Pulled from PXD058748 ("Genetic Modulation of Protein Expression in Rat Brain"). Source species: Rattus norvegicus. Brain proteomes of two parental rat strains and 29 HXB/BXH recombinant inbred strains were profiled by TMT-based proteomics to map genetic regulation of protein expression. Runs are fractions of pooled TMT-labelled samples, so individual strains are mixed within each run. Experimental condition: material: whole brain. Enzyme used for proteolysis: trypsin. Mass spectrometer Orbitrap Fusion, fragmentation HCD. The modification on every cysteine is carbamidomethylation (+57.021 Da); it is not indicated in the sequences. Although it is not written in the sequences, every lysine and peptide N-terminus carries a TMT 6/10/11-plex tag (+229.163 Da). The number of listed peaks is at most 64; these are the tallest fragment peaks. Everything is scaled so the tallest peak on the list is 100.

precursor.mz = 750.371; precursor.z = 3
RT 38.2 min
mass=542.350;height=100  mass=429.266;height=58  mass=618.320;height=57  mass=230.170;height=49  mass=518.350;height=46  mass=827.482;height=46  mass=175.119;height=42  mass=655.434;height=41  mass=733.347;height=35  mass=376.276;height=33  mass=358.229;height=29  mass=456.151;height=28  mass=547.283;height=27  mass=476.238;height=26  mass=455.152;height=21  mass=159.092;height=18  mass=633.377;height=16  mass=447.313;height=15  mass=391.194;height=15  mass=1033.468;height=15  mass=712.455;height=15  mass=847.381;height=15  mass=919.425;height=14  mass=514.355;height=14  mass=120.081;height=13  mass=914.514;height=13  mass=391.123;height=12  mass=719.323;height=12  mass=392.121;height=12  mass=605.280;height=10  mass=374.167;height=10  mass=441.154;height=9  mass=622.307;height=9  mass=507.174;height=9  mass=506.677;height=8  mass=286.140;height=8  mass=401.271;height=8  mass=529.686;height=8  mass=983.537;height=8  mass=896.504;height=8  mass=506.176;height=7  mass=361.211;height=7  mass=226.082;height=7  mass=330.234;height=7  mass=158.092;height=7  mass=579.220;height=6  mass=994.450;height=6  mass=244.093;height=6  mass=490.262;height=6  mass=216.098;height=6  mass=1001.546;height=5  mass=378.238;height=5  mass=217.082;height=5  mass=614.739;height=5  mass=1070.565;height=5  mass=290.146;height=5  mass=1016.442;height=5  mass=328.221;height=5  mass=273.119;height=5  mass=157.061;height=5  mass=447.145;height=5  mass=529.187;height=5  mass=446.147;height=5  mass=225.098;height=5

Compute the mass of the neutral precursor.
2248.091 Da, which is the difference m/z − 1.00728 multiplied by 3.

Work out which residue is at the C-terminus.
Arginine (R).

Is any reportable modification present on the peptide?
No, none.

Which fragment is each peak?
y1-NH3 (158.09); imm(W) (159.09); y1 (175.12); internal SQ (216.10); internal TD (217.08); tag ion (230.17); internal DAG (244.09); y2-NH3 (273.12); internal LGD (286.14); y2 (290.15); a1 (330.23); b1 (358.23); y3-NH3 (374.17); y3 (391.19); a2 (401.27); b2 (429.27); y4 (490.26); a3 (514.36); b3 (542.35); y5 (547.28); y6 (618.32); b4 (655.43); b5 (712.46); y7 (733.35); b6 (827.48); b7-H2O (896.50); b7 (914.51); y8 (919.43); b8-H2O (983.54); b8 (1001.55); y9-NH3 (1016.44); y9 (1033.47); b9-H2O (1070.57)

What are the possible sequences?
QALLGDSSSQNWDAGVTDR
Reliability: near certain
Competing matches: none close

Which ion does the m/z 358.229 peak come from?
The m/z 358.229 peak is b1, meaning the first residue (Q), charge 1+.

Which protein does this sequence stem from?
Syntaxin-6 (Stx6, Q63635), residues 121 to 139.